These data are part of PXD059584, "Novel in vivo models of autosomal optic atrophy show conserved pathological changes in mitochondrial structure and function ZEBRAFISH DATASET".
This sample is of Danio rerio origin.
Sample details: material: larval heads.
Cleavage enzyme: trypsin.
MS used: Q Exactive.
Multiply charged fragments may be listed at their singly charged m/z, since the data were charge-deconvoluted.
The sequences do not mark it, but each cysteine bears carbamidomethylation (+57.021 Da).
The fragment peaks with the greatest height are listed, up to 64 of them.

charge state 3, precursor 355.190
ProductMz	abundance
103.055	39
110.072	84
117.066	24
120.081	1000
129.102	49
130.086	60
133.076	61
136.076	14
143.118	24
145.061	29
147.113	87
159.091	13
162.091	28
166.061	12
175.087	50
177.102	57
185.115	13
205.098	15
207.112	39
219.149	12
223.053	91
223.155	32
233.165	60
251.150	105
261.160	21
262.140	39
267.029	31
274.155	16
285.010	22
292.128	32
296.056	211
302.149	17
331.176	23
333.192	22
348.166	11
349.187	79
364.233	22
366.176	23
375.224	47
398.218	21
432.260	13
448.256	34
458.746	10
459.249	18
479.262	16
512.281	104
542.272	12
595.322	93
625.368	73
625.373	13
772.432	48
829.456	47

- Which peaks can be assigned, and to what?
  Imm-H: 110.072
SG-CO internal: 117.066
Imm-F: 120.081
y1-H2O: 129.102
y1-NH3: 130.086
SG internal: 145.061
y1: 147.113
GF-CO internal: 177.102
GF internal: 205.098
a2: 207.112
LH-CO internal: 223.155
FL-CO internal: 233.165
LH internal: 251.150
FL internal: 261.160
y2: 262.140
b3: 292.128
precursor-H2O+++: 349.187
LHL internal: 364.233
HLD internal: 366.176
y3: 375.224
FLH internal: 398.218
y8++: 458.746
LHLD internal: 479.262
y4: 512.281
y5: 625.368
y6: 772.432
y7: 829.456

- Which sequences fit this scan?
  FSGFLHLDK (near certain)